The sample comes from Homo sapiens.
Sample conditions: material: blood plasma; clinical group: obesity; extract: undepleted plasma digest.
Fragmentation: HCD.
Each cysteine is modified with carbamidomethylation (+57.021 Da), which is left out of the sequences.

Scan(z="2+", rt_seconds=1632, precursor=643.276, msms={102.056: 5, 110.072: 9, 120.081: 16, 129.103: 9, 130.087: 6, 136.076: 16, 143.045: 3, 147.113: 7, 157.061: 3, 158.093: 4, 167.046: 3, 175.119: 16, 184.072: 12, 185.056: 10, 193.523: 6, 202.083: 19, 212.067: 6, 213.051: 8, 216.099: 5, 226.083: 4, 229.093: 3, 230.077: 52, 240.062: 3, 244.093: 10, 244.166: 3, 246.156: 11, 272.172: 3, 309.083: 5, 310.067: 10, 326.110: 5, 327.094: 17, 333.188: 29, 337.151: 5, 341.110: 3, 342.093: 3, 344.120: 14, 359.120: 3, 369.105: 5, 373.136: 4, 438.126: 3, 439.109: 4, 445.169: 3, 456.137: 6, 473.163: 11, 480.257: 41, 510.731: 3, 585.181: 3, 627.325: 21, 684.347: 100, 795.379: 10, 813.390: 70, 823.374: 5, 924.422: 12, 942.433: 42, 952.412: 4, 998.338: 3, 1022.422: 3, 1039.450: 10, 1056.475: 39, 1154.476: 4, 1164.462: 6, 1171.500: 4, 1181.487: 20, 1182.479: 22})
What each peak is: 175.119 y1, 246.156 y2, 333.188 y3, 480.257 y4, 627.325 y5, 684.347 y6, 813.390 y7, 942.433 y8, 1056.475 y9, 1171.500 y10, 230.077 b2, 344.120 b3, 473.163 b4, 158.093 y1-NH3, 795.379 y7-H2O, 924.422 y8-H2O, 1039.450 y9-NH3, 1154.476 y10-NH3, 212.067 b2-H2O, 213.051 b2-NH3, 326.110 b3-H2O, 327.094 b3-NH3, 456.137 b4-NH3, 585.181 b5-NH3, 202.083 a2, 445.169 a4, 216.099 int(NE-CO), 226.083 int(NE-H2O), 244.093 int(NE), 341.110 int(DNE-H2O), 359.120 int(DNE), 373.136 int(NEE), 102.056 immonium E, 120.081 immonium F
Proposed peptide: NDNEEGFFSAR, probability 99%
Formula: C54H76N16O21 | Calculated monoisotopic mass: 1284.5371 Da | Intensity explained: 76% | Backbone bonds with an ion: 10 of 10 | Protein: Fibrinogen beta chain (FGB, P02675) | Stretches of unproven order: none